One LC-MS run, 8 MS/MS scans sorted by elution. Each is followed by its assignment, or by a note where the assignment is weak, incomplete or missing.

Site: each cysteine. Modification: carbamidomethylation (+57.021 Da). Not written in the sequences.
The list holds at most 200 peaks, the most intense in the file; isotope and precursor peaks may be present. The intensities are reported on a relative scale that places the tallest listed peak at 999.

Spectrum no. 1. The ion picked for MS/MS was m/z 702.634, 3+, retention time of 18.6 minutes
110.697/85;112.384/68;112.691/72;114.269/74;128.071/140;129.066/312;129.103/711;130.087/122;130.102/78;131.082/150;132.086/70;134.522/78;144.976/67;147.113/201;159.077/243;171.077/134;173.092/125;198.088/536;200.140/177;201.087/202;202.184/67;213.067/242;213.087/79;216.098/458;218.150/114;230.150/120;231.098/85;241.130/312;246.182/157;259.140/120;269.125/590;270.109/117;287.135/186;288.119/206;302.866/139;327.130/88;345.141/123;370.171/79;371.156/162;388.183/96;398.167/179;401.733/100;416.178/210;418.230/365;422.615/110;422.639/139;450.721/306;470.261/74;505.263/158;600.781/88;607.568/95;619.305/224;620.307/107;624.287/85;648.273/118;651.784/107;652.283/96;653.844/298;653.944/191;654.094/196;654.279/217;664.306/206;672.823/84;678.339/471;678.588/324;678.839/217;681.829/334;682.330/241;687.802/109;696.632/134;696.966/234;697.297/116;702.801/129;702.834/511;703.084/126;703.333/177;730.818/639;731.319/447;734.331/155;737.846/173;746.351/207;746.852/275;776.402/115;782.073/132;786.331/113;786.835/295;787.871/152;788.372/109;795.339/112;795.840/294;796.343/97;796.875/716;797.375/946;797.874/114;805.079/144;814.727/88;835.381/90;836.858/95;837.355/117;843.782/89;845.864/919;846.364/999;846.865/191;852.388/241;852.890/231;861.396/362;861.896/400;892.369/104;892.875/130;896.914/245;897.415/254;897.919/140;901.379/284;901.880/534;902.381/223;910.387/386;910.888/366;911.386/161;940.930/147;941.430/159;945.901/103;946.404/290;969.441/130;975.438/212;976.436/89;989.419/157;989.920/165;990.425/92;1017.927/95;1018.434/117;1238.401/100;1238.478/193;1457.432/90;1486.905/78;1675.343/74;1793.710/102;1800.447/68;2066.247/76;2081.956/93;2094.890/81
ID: AGSAETESATKAS[Phospho]TDNSPSSK
Estimated confidence: 90%
Other possibilities: AGSAETESAT[Phospho]KASTDNSPSSK, 5%
Modified residues: phosphorylation on S13 | Chemical formula: C79H133N24O41P | Intensity explained: 63%
Peak identities (top candidate): y16 2+ isotope (846.364) | y16-H3PO4 2+ isotope (797.375) | y16 2+ (845.864) | y16-H3PO4 2+ (796.875) | y1-H2O (129.103) | y14 2+ (730.818) | b4-H2O (269.125) | b3-H2O (198.088) | y17-NH3 2+ (901.880) | b3 (216.098) | y14 2+ isotope (731.319) | y17-H3PO4 2+ isotope (861.896) | y17 2+ (910.387) | y17 2+ isotope (910.888) | y4 (418.230) | y17-H3PO4 2+ (861.396) | y14-H3PO4 2+ (681.829) | b2 (129.066) | y17-H2O 2+ (901.379) | y15-H3PO4 2+ isotope (746.852) | y18-H3PO4 2+ isotope (897.415) | y18-H3PO4 2+ (896.914) | int(SA) (159.077) | y14-H3PO4 2+ isotope (682.330) | parent-NH3 3+ (696.966) | y6 (619.305) | y17-NH3 2+ isotope (902.381) | y10-H3PO4 (975.438) | b5 (416.178) | y15-H3PO4 2+ (746.351) | int(SAE) (288.119) | int(AE) (201.087) | y1 (147.113) | y16 2+ 2nd isotope (846.865) | b4 (287.135) | b5-H2O (398.167) | int(KA) (200.140) | y19 2+ isotope (989.920) | y17 2+ 2nd isotope (911.386) | y5 (505.263) | y19 2+ (989.419) | y7 (734.331) | int(SA-CO) (131.082) | y18-H3PO4 2+ 2nd isotope (897.919) | parent-H2O 3+ (696.632) | int(AT) (173.092) | int(GSAE) (345.141) | y1-NH3 (130.087) | a4 (259.140) | int(TK) (230.150) | int(SAE-H2O) (270.109) | y16-NH3 2+ (837.355) | y20 2+ isotope (1018.434) | parent-NH3 3+ isotope (697.297) | y16-H3PO4 2+ 2nd isotope (797.874) | b9-H2O (786.331) | y15 2+ (795.339) | y12 2+ (651.784) | y6 isotope (620.307) | y18 2+ (945.901) | a5 (388.183) | y12 2+ isotope (652.283) | y16-H2O 2+ (836.858) | y20 2+ (1017.927) | y19 2+ 2nd isotope (990.425) | y8 (835.381) | y10-H3PO4 isotope (976.436) | int(ET) (231.098) | int(ET-H2O) (213.087)

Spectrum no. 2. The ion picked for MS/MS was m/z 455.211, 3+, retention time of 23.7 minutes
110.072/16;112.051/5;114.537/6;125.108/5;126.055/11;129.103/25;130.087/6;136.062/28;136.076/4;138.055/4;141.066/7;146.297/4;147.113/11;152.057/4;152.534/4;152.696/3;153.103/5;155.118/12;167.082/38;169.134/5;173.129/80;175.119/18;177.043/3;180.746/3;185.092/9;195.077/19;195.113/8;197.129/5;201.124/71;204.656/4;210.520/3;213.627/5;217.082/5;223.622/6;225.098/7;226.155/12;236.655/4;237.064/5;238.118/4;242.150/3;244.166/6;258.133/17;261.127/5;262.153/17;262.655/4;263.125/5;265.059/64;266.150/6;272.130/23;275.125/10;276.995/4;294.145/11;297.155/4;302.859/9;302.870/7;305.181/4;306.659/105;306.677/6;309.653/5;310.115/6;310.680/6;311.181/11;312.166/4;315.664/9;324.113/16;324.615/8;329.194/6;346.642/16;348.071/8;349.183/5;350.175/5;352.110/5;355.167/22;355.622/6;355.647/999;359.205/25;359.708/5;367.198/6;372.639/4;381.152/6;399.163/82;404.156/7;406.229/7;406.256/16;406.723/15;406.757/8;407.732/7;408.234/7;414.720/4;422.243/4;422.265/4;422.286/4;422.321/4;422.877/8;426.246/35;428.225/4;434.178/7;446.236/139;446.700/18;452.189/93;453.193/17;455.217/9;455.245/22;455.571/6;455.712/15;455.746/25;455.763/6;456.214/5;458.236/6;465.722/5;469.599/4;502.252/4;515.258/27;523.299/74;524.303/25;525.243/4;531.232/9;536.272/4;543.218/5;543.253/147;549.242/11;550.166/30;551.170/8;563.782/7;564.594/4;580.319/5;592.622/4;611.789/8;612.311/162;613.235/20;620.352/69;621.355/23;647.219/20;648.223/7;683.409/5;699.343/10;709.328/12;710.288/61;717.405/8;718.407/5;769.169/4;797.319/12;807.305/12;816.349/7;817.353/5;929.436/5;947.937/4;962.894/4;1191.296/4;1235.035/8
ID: HSSS[Phospho]APPPPPPGR
Estimated confidence: 60%
Other possibilities: HS[Phospho]SSAPPPPPPGR, 25%; HSS[Phospho]SAPPPPPPGR, 15%
Peak identities (top candidate): b5-H3PO4 (452.189) | y5 (523.299) | y6 (620.352) | y4 (426.246) | b5 (550.166) | y7 2+ (359.205) | y5 isotope (524.303) | y6 isotope (621.355) | b6 (647.219) | y1 (175.119) | b5-H3PO4 isotope (453.193) | y5 2+ (262.153) | imm(H) (110.072) | b6 2+ (324.113) | y3-H2O (311.181) | b6-H3PO4 (549.242) | b6-H3PO4 2+ (275.125) | b6 2+ isotope (324.615) | y7 (717.405) | b5 isotope (551.170) | y4-H2O (408.234) | y8 2+ (407.732) | b6 isotope (648.223) | b2 (225.098) | y6 2+ (310.680) | b4-H3PO4 (381.152) | y3 (329.194) | y7 2+ isotope (359.708) | y4 2+ (213.627) | y7 isotope (718.407) | y3-NH3 (312.166) | y5 2+ isotope (262.655) | b7 2+ (372.639)

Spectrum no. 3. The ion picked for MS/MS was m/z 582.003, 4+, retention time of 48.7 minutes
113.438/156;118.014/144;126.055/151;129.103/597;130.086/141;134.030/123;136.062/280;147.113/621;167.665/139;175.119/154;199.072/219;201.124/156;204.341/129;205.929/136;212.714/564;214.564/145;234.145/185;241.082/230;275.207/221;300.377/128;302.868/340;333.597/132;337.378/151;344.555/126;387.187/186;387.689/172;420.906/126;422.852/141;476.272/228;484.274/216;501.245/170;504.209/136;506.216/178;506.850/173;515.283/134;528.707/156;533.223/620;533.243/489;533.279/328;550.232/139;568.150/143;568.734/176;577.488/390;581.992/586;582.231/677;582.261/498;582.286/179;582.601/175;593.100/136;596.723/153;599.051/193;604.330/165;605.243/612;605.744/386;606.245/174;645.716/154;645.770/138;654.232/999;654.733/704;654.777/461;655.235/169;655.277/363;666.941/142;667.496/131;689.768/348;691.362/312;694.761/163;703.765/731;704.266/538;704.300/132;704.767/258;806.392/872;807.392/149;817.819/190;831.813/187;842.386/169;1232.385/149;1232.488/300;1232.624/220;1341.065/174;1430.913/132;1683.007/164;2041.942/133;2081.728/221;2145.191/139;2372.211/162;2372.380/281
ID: KANDES[Phospho]NEHSDVIDSQELSK
Estimated confidence: 80%
Other possibilities: KANDESNEHS[Phospho]DVIDSQELSK, 20%
Peak identities (top candidate): b11 2+ (654.232) | y7 (806.392) | b12 2+ (703.765) | b11 2+ isotope (654.733) | y1 (147.113) | b11-H3PO4 2+ (605.243) | y1-H2O (129.103) | b12 2+ isotope (704.266) | b12-H3PO4 2+ (654.777) | b11-H3PO4 2+ isotope (605.744) | b12-H3PO4 2+ isotope (655.277) | y6 (691.362) | b12 2+ 2nd isotope (704.767) | y4 (476.272) | b14 2+ (817.819) | y2 (234.145) | b11-H3PO4 2+ 2nd isotope (606.245) | b11 2+ 2nd isotope (655.235) | y5 (604.330) | b12-H2O 2+ (694.761) | b11-NH3 2+ (645.716) | b10 2+ (596.723) | y7 isotope (807.392) | y1-NH3 (130.086) | b9-H3PO4 2+ (504.209)

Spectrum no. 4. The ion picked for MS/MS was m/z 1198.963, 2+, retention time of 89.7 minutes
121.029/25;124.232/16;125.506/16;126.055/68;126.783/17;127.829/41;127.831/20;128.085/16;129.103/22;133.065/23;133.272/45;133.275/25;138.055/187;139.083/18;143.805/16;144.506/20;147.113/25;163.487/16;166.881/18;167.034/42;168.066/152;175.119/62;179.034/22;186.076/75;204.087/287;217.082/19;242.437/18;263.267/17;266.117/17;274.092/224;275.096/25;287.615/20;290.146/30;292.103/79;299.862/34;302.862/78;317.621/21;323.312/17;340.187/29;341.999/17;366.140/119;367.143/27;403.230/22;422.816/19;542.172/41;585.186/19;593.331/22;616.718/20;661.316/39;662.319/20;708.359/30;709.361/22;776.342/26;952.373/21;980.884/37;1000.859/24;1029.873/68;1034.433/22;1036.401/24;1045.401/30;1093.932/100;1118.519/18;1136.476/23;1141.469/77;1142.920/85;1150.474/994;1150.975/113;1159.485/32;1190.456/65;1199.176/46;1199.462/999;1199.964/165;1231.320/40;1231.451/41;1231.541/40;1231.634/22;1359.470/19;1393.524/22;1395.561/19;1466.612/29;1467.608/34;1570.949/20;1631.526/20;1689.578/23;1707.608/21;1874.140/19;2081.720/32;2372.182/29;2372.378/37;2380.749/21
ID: LPEGPVDS[Phospho]EDDEEEDEEIDR
Estimated confidence: 90%
Other possibilities: n/a
Modified residues: phosphorylation on S8 | Chemical formula: C93H142N23O49P | Intensity explained: 8%
Peak identities: parent-NH3 2+ (1190.456) | y1 (175.119) | y5 (661.316) | b7 (708.359) | y2 (290.146) | b3 (340.187) | y6 (776.342) | y16 2+ (1000.859) | y13 (1689.578) | b11-H3PO4 (1136.476) | b6 (593.331) | b7 isotope (709.361) | y3 (403.230) | y8 (1034.433) | y11 (1393.524) | y5 isotope (662.319)

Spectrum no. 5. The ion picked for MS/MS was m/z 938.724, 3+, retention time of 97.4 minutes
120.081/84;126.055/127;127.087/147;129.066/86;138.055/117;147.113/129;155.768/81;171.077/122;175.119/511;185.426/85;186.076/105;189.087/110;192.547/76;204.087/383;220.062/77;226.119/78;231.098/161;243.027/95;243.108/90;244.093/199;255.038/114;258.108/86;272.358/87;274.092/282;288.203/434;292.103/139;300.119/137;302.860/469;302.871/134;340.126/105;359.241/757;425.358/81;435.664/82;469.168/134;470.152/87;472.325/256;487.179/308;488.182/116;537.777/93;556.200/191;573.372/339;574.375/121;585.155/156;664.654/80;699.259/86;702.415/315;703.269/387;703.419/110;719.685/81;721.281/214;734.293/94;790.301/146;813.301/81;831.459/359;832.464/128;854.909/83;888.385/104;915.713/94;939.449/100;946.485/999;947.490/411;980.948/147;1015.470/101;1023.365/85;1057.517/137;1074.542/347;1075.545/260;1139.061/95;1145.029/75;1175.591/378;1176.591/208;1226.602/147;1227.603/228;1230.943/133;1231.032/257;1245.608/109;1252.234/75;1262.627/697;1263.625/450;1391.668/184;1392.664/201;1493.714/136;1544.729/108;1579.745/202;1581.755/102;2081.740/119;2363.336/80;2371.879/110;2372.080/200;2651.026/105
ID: SS[Phospho]SNESFSSNQSTESTQDEETLALR
Estimated confidence: 60%
Other possibilities: S[Phospho]SSNESFSSNQSTESTQDEETLALR, 20%; SSS[Phospho]NESFSSNQSTESTQDEETLALR, 15%
Peak identities (top candidate): y8 (946.485) | y3 (359.241) | y11 (1262.627) | y1 (175.119) | y11 isotope (1263.625) | y2 (288.203) | y8 isotope (947.490) | y10 (1175.591) | y7 (831.459) | y9 (1074.542) | y5 (573.372) | y6 (702.415) | b5-H3PO4 (487.179) | y9 isotope (1075.545) | y4 (472.325) | b7-H3PO4 (721.281) | y10 isotope (1176.591) | y14 (1579.745) | y12 isotope (1392.664) | b3-H3PO4 (244.093) | y12 (1391.668) | int(TE) (231.098) | b5 (585.155) | y9-NH3 (1057.517) | y7 isotope (832.464) | int(ST-H2O) (171.077) | y5 isotope (574.375) | b5-H3PO4 isotope (488.182) | b2 (255.038) | y6 isotope (703.419) | int(ST) (189.087) | y11-NH3 (1245.608) | y9 2+ (537.777) | int(NQ) (243.108) | imm(F) (120.081)

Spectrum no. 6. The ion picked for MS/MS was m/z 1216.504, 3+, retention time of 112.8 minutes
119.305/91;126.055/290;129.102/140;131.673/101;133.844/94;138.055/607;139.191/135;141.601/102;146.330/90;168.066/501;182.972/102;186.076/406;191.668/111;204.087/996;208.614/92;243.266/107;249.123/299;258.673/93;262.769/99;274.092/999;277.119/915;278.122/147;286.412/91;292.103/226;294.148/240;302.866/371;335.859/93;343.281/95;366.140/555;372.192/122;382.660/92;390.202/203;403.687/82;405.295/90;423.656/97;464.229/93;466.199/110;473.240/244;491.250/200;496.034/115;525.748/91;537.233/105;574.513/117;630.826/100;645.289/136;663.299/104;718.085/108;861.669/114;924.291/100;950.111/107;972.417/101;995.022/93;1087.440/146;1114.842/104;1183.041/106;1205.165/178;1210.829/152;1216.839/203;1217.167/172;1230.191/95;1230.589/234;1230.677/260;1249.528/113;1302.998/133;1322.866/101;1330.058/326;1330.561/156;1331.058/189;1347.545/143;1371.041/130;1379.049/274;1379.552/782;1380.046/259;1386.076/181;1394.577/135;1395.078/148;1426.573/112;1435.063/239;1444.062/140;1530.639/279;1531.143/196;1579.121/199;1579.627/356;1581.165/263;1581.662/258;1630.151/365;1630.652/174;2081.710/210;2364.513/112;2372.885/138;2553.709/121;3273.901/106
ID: EFITGDVEPTDAESEWHS[Phospho]ENEEEEKLAGDM[Oxidation]K
Estimated confidence: 65%
Other possibilities: EFITGDVEPTDAES[Phospho]EWHSENEEEEKLAGDM[Oxidation]K, 15%; EFITGDVEPT[Phospho]DAESEWHSENEEEEKLAGDM[Oxidation]K, 5%
Peak identities (top candidate): b2 (277.119) | y23 2+ isotope (1379.552) | y27 2+ isotope (1579.627) | y23-H3PO4 2+ (1330.058) | a2 (249.123) | y23 2+ (1379.049) | y23 2+ 2nd isotope (1380.046) | b4-H2O (473.240) | y2 (294.148) | y24-NH3 2+ (1435.063) | y11-CH4SO (1230.589) | b3 (390.202) | b4 (491.250) | y27 2+ (1579.121) | y23-H3PO4 2+ 2nd isotope (1331.058) | y23-H3PO4 2+ isotope (1330.561) | parent-NH3 3+ (1210.829) | y24-H3PO4 2+ isotope (1395.078) | b2 isotope (278.122) | y1-H2O (129.102) | b6-H2O (645.289) | y24-H3PO4 2+ (1394.577) | b3-H2O (372.192) | y4 (466.199) | y5 (537.233) | b6 (663.299) | b17 2+ (972.417)

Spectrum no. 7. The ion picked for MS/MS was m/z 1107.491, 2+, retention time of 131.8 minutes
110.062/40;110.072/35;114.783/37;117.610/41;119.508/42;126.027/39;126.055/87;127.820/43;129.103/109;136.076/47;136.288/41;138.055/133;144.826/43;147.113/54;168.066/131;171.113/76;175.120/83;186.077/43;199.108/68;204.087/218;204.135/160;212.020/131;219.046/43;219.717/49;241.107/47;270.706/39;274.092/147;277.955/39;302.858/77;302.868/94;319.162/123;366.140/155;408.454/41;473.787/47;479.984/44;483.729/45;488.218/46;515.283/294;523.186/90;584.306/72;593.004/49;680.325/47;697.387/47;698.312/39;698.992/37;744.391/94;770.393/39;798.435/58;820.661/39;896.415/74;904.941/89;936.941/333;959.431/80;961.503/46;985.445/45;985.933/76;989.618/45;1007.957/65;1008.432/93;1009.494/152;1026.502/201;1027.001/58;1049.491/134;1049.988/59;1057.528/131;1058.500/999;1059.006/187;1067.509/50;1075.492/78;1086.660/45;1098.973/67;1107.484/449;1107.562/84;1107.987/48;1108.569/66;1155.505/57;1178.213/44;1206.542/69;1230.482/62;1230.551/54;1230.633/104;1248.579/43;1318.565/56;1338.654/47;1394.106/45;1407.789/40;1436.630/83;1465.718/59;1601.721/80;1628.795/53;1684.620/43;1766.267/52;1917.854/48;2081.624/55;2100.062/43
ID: DKPM[Oxidation]YDEIFYTLS[Phospho]PVDGK
Estimated confidence: 98%
Other possibilities: n/a
Modified residues: oxidation on M4 and phosphorylation on S13 | Chemical formula: C97H145N20O35PS | Intensity explained: 47%
Peak identities: parent-H3PO4 2+ (1058.500) | parent 2+ (1107.484) | y16-H3PO4 2+ (936.941) | y5 (515.283) | parent-H3PO4 2+ isotope (1059.006) | y2 (204.135) | y3 (319.162) | y1-H2O (129.103) | b8 (1008.432) | int(PM[Oxidation]YD) (523.186) | b13-H3PO4 (1601.721) | parent-CH4SO 2+ (1075.492) | y16 2+ (985.933) | y8 (896.415) | y6-H3PO4 (584.306) | y10 (1206.542) | parent-NH3 2+ (1098.973) | y13-H3PO4 (1465.718) | y8-H3PO4 (798.435) | b9 (1155.505) | b10 (1318.565) | y1 (147.113) | y14-H3PO4 (1628.795) | parent 2+ isotope (1107.987) | y7-H3PO4 (697.387) | imm(Y) (136.076) | b4 (488.218) | y9-H3PO4 (961.503) | b17-H3PO4 2+ (985.445)

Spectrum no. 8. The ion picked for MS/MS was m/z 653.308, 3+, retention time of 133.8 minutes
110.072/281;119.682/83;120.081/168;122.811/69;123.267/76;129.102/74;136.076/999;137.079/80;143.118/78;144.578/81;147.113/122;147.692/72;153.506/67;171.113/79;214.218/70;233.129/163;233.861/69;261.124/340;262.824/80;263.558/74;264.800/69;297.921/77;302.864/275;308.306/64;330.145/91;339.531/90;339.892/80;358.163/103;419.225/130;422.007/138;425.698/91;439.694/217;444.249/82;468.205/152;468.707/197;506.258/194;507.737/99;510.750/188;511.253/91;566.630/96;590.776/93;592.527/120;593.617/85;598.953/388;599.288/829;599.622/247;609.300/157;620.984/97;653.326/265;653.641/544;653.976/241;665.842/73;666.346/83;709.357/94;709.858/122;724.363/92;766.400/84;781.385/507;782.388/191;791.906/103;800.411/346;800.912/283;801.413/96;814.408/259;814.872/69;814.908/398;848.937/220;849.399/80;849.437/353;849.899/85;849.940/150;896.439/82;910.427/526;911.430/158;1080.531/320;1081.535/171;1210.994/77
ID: YPS[Phospho]LSLHGIEGAFSGSGAK
Estimated confidence: 95%
Other possibilities: n/a
Modified residues: phosphorylation on S3 | Chemical formula: C84H129N22O30P | Intensity explained: 64%
Peak identities: imm(Y) (136.076) | y18 3+ isotope (599.288) | y10 (910.427) | y9 (781.385) | y18 3+ (598.953) | y18-H3PO4 2+ isotope (849.437) | y17-H3PO4 2+ (800.411) | b2 (261.124) | y12 (1080.531) | y17-H3PO4 2+ isotope (800.912) | imm(H) (110.072) | y18 3+ 2nd isotope (599.622) | y18-H3PO4 2+ (848.937) | b7 2+ (439.694) | y6 (506.258) | y9 isotope (782.388) | y12 isotope (1081.535) | imm(F) (120.081) | a2 (233.129) | y10 isotope (911.430) | y13 2+ (609.300) | b8 2+ (468.205) | y18-H3PO4 2+ 2nd isotope (849.940) | y5 (419.225) | y15 2+ isotope (709.858) | y1 (147.113) | y17-H3PO4 2+ 2nd isotope (801.413) | y15 2+ (709.357) | y8 (724.363) | b3-H3PO4 (330.145) | y17 2+ isotope (849.899) | y14 2+ isotope (666.346) | y17 2+ (849.399) | imm(Y) isotope (137.079) | int(GI) (171.113) | int(GI-CO) (143.118) | y1-H2O (129.102) | y14 2+ (665.842)

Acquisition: Taxonomy: Homo sapiens. Postmortem brain regions affected in the limbic stage of Alzheimer's disease (Braak III-IV) were compared with control brains by global proteomics, acetylation stoichiometry and phosphoproteomics. The regions are total hippocampus, CA1, entorhinal cortex and perirhinal cortex. Only 7 runs are deposited here, all from Alzheimer's disease tissue, mostly phosphoproteome runs. The sample: material: brain tissue, entorhinal cortex; clinical group: Alzheimer's disease (Braak stage III-IV); extract: Fe(III)-IMAC phosphopeptide enrichment. Digestion: trypsin. Tandem mass spectra were obtained on Q Exactive HF by means of HCD fragmentation.